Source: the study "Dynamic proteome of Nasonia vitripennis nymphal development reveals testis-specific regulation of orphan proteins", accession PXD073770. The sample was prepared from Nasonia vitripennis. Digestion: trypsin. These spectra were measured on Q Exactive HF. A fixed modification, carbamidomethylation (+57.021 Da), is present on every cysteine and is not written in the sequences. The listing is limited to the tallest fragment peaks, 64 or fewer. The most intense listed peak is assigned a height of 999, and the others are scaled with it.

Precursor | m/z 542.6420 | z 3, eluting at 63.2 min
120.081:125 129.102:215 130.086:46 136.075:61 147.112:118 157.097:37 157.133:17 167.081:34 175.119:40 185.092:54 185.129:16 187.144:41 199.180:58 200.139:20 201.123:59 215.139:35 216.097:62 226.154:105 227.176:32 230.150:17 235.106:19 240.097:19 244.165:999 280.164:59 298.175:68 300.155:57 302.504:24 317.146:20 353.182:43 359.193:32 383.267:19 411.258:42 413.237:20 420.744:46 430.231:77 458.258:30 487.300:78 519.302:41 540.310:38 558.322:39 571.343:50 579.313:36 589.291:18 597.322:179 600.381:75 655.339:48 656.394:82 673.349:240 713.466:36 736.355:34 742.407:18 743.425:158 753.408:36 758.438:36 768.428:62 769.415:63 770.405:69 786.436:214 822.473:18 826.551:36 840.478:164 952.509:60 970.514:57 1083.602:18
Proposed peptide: TNTKIDIPSILADPK
Posterior probability: 0.99
Calculated mass: 1624.9036 Da
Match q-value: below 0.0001
What each peak is:
y1-H2O	129.10
y1-NH3	130.09
y1	147.11
int PS-CO	157.10
int LA-CO	157.13
int PS-H2O	167.08
int PS	185.09
int LA	185.13
int IL-CO	199.18
int SI	201.12
b2	216.10
y2-H2O	226.15
int IL	227.18
int TK	230.15
y2	244.17
int IPS-H2O	280.16
int IPS	298.18
int LAD	300.16
b3	317.15
y3	359.19
int IPSI	411.26
int ILAD	413.24
y8^2	420.74
y4	430.23
int TKID	458.26
b5-H2O	540.31
b5	558.32
int PSILAD	597.32
b6-H2O	655.34
y6	656.39
b6	673.35
y7	743.43
a7	758.44
b7-H2O	768.43
b7-NH3	769.42
b7	786.44
y8-H2O	822.47
y8	840.48
b9-H2O	952.51
b9	970.51
b10	1083.60